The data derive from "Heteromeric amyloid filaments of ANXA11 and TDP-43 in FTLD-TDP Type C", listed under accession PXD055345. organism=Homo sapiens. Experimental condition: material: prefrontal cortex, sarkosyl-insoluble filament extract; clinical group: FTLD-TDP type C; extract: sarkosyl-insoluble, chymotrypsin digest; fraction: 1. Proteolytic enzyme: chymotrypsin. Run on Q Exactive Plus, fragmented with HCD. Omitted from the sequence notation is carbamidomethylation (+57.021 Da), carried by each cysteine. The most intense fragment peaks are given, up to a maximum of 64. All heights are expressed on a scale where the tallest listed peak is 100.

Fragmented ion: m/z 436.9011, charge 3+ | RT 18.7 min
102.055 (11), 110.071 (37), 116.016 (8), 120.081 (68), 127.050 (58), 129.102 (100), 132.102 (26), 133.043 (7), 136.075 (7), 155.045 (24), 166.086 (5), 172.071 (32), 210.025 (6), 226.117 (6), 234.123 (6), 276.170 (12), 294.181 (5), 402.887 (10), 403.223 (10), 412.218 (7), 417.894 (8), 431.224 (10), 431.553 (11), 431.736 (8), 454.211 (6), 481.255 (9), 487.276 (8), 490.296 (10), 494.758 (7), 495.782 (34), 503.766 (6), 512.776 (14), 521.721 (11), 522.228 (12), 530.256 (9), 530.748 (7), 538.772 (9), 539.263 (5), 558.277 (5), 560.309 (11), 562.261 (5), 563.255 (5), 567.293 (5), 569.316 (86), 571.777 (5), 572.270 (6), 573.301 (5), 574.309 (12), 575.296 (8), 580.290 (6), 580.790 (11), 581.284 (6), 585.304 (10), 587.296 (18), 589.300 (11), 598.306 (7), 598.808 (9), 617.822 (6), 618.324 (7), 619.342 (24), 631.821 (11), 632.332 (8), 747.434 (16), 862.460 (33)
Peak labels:
132.102	y1
490.296	y4
619.342	y5
747.434	y6
862.460	y7
431.736	y7^2
495.782	y8^2
569.316	y9^2
417.894	y10^3
172.071	b2
562.261	b5
538.772	b9^2
589.300	b10^2
560.309	y9-H2O^2
617.822	y10-NH3^2
155.045	b2-NH3
580.290	b10-H2O^2
580.790	b10-NH3^2
431.224	precursor-NH3^3
276.170	internal-FK
102.055	imm. E
120.081	imm. F
618.324	y10-NH3^2 13C
ID: GNFKDKERTTI (99%)
Modifications: none; Chemical formula: C56H93N17O19; Monoisotopic mass: 1307.6834 Da; Precursor mass error: -1.4 ppm; Matched intensity: 49%; Protein match: Vesicle-fusing ATPase (NSF, P46459); Protein positions: 684-694; Organism: Homo sapiens; Peptide ends: one end was not made by the enzyme